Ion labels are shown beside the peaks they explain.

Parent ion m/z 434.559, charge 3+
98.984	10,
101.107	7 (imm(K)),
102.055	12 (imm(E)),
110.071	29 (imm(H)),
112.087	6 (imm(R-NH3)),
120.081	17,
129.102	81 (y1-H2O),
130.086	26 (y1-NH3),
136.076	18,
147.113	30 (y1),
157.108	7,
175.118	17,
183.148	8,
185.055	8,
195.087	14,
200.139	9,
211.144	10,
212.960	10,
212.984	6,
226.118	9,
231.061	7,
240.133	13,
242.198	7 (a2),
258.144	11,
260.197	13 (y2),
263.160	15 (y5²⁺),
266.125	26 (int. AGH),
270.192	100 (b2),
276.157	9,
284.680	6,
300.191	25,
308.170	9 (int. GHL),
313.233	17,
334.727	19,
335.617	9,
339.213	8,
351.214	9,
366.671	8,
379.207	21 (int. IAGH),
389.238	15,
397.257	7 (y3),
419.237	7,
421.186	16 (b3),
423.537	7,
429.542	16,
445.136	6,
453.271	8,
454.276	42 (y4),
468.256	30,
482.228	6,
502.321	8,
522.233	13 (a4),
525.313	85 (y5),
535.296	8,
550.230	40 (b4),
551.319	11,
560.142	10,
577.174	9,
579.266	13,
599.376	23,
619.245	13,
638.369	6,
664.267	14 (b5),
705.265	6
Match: RLC(+47.98)ENIAGHLK [0.90]
PTMs: trioxidation on C3 | Calculated monoisotopic mass: 1300.6558 Da | Matched intensity: 55% | Cleavages seen: 9 of 10 | Species: Bos taurus | Precursor neutral mass: 1300.655 Da

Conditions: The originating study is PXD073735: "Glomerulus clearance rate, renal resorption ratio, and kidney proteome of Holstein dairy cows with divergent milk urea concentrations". Species sampled: Bos taurus. Conditions of this sample: strain: German Holstein; material: kidney cortex and medulla; medium: total mixed ration, 15% crude protein. The peptides result from digestion with trypsin. Instrument | Q Exactive HF.